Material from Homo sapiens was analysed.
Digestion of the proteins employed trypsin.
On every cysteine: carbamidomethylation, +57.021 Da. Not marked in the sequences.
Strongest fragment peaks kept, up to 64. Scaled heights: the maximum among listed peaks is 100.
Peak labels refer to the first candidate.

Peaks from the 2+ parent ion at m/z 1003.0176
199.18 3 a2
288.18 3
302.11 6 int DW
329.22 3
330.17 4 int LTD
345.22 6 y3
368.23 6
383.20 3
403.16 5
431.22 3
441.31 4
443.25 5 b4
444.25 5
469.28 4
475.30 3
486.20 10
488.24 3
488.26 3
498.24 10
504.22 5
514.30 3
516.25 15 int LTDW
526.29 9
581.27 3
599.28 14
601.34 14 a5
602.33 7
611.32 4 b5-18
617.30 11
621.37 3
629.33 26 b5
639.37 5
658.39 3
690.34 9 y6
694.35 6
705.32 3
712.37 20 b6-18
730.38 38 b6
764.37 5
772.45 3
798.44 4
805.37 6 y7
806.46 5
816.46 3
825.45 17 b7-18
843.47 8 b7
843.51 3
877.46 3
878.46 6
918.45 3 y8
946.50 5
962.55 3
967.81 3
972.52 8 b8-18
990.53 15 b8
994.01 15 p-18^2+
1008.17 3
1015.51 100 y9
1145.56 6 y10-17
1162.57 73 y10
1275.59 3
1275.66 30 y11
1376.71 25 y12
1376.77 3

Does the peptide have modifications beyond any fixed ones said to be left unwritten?
None to report.

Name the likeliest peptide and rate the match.
ILTDWTIFPLDTEDAVR (confident, 99%)

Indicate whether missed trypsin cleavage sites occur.
Missed sites: 0.